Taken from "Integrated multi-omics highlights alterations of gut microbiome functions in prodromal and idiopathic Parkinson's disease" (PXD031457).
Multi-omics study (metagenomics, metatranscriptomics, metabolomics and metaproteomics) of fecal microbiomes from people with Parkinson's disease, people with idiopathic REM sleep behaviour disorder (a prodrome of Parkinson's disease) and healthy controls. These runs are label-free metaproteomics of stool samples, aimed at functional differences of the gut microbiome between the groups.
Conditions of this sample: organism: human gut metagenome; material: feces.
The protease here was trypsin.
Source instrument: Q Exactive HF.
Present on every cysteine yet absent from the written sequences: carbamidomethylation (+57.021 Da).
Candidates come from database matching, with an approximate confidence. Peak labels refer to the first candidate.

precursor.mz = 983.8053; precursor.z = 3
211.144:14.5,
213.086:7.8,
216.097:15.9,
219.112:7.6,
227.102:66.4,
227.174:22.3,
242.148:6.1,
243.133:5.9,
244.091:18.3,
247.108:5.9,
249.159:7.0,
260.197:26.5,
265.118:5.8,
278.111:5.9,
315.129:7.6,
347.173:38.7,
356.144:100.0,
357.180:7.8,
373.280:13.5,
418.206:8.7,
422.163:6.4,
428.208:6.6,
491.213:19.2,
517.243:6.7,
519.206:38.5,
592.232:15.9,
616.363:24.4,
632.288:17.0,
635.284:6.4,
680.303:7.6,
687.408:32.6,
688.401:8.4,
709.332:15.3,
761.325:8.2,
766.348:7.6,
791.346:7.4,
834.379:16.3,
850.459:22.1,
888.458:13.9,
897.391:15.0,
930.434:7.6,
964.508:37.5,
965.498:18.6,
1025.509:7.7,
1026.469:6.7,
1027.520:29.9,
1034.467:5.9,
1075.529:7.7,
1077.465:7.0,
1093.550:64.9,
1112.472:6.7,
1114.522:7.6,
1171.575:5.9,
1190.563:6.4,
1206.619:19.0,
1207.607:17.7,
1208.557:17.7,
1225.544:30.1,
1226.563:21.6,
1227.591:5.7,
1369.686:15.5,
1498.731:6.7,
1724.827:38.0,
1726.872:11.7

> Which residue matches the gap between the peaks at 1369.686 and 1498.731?
Observed 129.045, residue mass 129.043, matched to glutamate (E).

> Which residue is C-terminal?
Lysine (K).

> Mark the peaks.
internal-IP 211.14
internal-TN 216.10
internal-FA 219.11
internal-PE 227.10
internal-IL 227.17
internal-IE 243.13
internal-EN 244.09
y2 260.20
internal-NY 278.11
internal-ANE 315.13
b3 347.17
internal-PEE 356.14
y3 373.28
b4 418.21
internal-ANEI 428.21
internal-PEEY 519.21
y5 616.36
internal-PEEYI 632.29
y6 687.41
b6 709.33
b7 766.35
y7 850.46
b8 897.39
y8 964.51
y9-18 1075.53
y9 1093.55
b10 1112.47
y10 1206.62
b11-17 1208.56
b11 1225.54
y11 1369.69
y12 1498.73
y14 1724.83

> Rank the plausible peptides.
1. AQFAQYGMTNIPEEYIENYANEILK - 98%

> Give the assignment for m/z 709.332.
That's b6 at m/z 709.332, in other words the first 6 residues (AQFAQY), charge 1+.

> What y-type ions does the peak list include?
y2, y3, y5, y6, y7, y8, y9, y10, y11, y12 and y14.

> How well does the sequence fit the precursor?
Using the theoretical m/z of 983.8040, one obtains an error of +1.3 ppm.